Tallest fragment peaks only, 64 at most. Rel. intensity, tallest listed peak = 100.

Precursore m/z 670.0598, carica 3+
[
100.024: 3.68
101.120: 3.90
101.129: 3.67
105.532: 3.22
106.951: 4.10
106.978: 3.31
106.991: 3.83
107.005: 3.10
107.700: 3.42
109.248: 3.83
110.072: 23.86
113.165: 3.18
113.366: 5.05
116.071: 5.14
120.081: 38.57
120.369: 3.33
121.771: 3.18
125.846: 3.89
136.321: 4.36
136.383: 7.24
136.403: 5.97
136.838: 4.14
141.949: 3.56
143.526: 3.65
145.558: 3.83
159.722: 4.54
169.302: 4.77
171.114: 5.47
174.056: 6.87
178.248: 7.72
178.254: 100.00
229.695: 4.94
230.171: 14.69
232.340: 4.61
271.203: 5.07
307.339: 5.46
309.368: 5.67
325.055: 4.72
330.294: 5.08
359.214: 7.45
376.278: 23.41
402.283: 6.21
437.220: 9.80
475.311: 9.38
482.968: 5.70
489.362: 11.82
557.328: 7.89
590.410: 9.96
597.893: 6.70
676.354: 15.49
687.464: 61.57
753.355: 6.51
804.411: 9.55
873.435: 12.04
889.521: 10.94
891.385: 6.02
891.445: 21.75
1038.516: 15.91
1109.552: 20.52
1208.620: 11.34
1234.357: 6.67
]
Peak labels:
Imm-F	120.081
internal AV	171.114
tag ion	230.171
b1+	359.214
y1+	376.278
y2+	489.362
y3+	590.410
b3+	676.354
y4+	687.464
b4+	804.411
b5-H2O+	873.435
b5+	891.445
b6+	1038.516
b7+	1109.552
b8+	1208.620
Suggested sequence: (+229.16)-EVW(+31.99)QSFAVLPTIK(+229.16) (prob. 0.90)
Calculated monoisotopic mass: 2007.1447 Da | Matched intensity: 44% | Bond coverage: 11 of 12 | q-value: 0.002 | Organism: Desulfitobacterium hafniense | Neutral mass: 2007.158 Da

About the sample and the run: The sample is from Desulfitobacterium hafniense DCB-2. Sample details: strain: DCB-2; material: cells; extract: OFF-Gel peptide fraction; fraction: 05. Digested with trypsin. Acquisition: HCD on Orbitrap Fusion Lumos.